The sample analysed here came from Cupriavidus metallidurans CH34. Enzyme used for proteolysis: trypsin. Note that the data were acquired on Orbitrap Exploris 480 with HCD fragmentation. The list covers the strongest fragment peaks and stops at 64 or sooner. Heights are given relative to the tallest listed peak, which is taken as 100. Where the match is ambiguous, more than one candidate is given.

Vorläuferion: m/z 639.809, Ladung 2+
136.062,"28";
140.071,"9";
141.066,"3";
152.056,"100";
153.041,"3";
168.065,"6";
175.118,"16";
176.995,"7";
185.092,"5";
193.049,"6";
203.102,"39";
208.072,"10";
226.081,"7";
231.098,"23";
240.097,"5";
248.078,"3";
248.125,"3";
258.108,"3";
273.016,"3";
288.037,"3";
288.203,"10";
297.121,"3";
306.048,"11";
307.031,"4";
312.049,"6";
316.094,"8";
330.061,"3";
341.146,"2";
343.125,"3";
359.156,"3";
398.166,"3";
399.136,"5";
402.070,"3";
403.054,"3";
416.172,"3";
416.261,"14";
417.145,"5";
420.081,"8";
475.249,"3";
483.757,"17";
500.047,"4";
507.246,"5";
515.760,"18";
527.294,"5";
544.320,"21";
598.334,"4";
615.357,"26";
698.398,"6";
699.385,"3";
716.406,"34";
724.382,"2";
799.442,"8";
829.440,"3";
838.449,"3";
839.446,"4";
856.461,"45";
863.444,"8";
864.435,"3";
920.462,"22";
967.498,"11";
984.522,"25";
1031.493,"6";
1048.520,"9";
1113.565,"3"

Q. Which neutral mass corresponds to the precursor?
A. 1277.603 Da [(m/z − 1.00728) × 2].

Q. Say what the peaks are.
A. {"y1+": 175.118, "y2+": 288.203, "y3+": 416.261, "y4+": 544.320, "y5+": 615.357, "y6+": 716.406, "y7+": 863.444, "y8+": 920.462, "y9+": 1048.520, "b2+": 231.098, "b3+": 359.156, "y4-NH3+": 527.294, "y5-NH3+": 598.334, "y6-H2O+": 698.398, "y6-NH3+": 699.385, "y7-CH4SO+": 799.442, "y8-CH4SO+": 856.461, "y9-CH4SO+": 984.522, "y9-NH3+": 1031.493, "y9-H2O++": 515.760, "y10-CH4SO+": 1113.565, "b3-H2O+": 341.146, "b4-H2O+": 398.166, "a2+": 203.102, "internal EQ-H2O": 240.097, "internal EQ": 258.108}

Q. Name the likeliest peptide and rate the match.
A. TEQGM[+15.9949]TAQQLR
Probability correct: 99%